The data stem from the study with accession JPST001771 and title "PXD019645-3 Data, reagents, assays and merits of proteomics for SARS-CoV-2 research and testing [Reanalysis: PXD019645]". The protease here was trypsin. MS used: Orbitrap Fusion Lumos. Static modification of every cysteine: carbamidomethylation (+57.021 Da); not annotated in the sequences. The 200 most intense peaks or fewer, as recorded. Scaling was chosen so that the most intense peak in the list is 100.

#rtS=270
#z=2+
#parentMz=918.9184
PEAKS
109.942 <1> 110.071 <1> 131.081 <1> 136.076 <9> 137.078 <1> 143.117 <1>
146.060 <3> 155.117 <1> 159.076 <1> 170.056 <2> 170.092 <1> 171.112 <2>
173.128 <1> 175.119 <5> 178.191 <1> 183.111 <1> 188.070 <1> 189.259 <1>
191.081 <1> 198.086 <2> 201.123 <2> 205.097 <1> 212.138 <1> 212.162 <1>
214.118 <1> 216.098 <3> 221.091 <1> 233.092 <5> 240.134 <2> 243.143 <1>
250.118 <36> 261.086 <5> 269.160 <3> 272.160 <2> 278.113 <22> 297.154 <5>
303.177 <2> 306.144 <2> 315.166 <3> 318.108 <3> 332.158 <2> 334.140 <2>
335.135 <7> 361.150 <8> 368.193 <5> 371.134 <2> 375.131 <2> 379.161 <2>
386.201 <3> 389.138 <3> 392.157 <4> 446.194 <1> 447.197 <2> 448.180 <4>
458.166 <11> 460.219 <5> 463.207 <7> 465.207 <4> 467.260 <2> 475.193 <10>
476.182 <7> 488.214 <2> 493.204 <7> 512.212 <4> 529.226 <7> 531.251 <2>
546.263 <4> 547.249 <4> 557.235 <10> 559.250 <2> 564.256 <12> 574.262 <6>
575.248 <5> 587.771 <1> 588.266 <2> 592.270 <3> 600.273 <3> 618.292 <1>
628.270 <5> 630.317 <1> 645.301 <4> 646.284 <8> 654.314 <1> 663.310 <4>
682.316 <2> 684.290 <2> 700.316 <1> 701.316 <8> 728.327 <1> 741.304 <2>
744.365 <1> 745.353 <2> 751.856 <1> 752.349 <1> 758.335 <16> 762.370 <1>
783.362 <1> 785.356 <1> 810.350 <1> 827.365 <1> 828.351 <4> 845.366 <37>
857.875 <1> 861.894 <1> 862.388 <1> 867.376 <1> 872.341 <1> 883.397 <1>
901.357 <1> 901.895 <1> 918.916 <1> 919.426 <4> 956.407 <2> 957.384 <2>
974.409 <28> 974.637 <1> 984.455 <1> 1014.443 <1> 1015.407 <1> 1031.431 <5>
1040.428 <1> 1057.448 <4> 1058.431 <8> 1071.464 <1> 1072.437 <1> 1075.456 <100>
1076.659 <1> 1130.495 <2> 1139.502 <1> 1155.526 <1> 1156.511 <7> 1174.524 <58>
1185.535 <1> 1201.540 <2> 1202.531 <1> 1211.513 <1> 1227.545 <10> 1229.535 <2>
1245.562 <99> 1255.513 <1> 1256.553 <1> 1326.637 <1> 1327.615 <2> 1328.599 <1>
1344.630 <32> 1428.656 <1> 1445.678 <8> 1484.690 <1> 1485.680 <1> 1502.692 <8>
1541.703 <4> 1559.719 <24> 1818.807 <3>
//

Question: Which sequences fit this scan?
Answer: NYGGTVAVTESGHTCQR
Probability: 99%
Competing matches: none found

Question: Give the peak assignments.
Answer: 1075.456: y(9), 1245.562: y(11), 1174.524: y(10), 845.366: y(7), 250.118: a(2), 1344.630: y(12), 974.409: y(8), 1559.719: y(15), 278.113: b(2), 758.335: y(6), 564.256: y(4), 1227.545: y(11)-H2O, 475.193: b(5)-H2O, 136.076: imm. Y, 1502.692: y(14), 701.316: y(5), 646.284: b(7)-NH3, 1445.678: y(13), 1058.431: y(9)-NH3, 493.204: b(5), 335.135: b(3), 529.226: y(9)-H2O++, 463.207: y(3), 476.182: b(5)-NH3, 1156.511: y(10)-H2O, 574.262: b(6)-H2O, 575.248: b(6)-NH3, 261.086: b(2)-NH3, 175.119: y(1), 663.310: b(7), 392.157: b(4), 1541.703: y(15)-H2O, 1057.448: y(9)-H2O, 465.207: a(5), 645.301: b(7)-H2O, 216.098: internal GGT, 315.166: internal GGTV, 318.108: b(3)-NH3, 592.270: b(6), 303.177: y(2), 375.131: b(4)-NH3, 198.086: internal GGT-H2O, 957.384: y(8)-NH3, 745.353: b(8)-NH3, 272.160: internal TVA, 956.407: y(8)-H2O, 201.123: internal TV, 1327.615: y(12)-NH3, 171.112: internal VA, 379.161: internal YGGT, 684.290: y(5)-NH3, 741.304: y(6)-NH3, 587.771: y(10)++, 110.071: imm. H, 143.117: internal VA-CO, 762.370: b(8), 173.128: internal TV-CO, 918.916: p++, 861.894: y(16)++, 744.365: b(8)-H2O, 1485.680: y(14)-NH3, 221.091: internal YG, 1256.553: b(13)-NH3, 751.856: y(14)++, 1484.690: y(14)-H2O, 183.111: internal TV-H2O, 1428.656: y(13)-NH3, 137.078: imm. Y 13C, 862.388: y(16)++ 13C, 159.076: internal GT, 131.081: internal GT-CO

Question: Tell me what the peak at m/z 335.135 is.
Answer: The peak at m/z 335.135 is the ion b(3), which here means the first 3 residues (NYG), charge 1+.

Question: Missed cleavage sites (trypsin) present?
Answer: None.